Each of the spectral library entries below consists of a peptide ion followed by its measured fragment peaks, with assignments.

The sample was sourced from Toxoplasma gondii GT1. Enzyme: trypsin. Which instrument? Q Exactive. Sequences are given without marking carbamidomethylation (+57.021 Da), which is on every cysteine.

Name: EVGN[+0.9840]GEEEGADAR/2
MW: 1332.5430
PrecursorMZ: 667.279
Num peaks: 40
101.071 14
102.055 18 a1
127.050 10
129.102 34
141.067 12
173.056 10 internal GN[+0.9840]
175.119 40 y1
183.113 38
187.071 14 internal GE
201.123 91 a2
209.123 11
209.147 55
211.107 39 b2-H2O
229.118 15 b2
230.077 25 internal GN[+0.9840]G
240.135 16
246.156 100 y2
304.281 17
313.112 11
337.151 21
341.110 22
355.070 14
359.028 79
359.118 15 internal GN[+0.9840]GE
361.182 19 y3
428.208 18
429.090 14
440.179 11 b5-H2O
489.242 84 y5
497.280 21
514.298 30
553.222 17 y11 2+
618.283 68 y6
747.326 74 y7
813.852 11
876.364 32 y8
933.388 47 y9
1029.486 11
1048.426 21
1105.441 88 y11
Confidence: secure

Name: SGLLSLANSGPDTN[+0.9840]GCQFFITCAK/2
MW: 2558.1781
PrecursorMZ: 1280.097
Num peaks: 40
201.123 12 y2-NH3
218.149 13 y2
258.144 38 b3
304.274 22
311.171 10
327.167 33
371.228 18 b4
378.180 27 y3
395.227 10
398.202 15
440.250 51 b5-H2O
458.259 22 b5
479.227 100 y4
492.216 19
511.287 28
520.215 10
553.331 19 b6-H2O
571.346 11 b6
592.313 42 y5
624.370 12 b7-H2O
642.385 12 b7
739.381 49 y6
843.455 10 b9
886.438 28 y7
1014.495 10 y8
1231.555 70 y10
1346.597 50
1347.581 37
1447.628 37 y12
1659.708 46 y14
1716.731 58 y15
1718.708 20
1788.974 11
1789.995 26
1790.930 20
1803.780 35 y16
1900.777 16 y17-NH3
1917.811 29 y17
1988.841 26 y18
1990.875 12
Confidence: secure

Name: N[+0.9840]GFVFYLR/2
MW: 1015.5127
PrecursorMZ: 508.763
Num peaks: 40
72.081 15 V immonium
86.097 16 L/I immonium
120.081 100 F immonium
127.050 3
129.102 8
136.075 3 Y immonium
145.061 5 a2
157.097 9
158.091 3 y1-NH3
159.091 6
173.055 7 b2
175.119 20 y1
177.101 3
210.011 5
219.149 17 internal FV-CO
228.134 11
247.144 6 internal FV
271.176 6 y2-NH3
274.118 7
275.101 9
288.202 6 y2
292.129 15 a3
299.171 3
303.176 4
311.138 4 internal FY
320.123 22 b3
391.196 6
409.219 3
410.206 3 internal VFY
434.239 4 y3-NH3
451.265 21 y3
531.287 7
581.311 3 y4-NH3
598.333 98 y4
623.351 4
697.401 51 y5
717.368 7
788.402 4
844.470 7 y6
859.433 4
Confidence: secure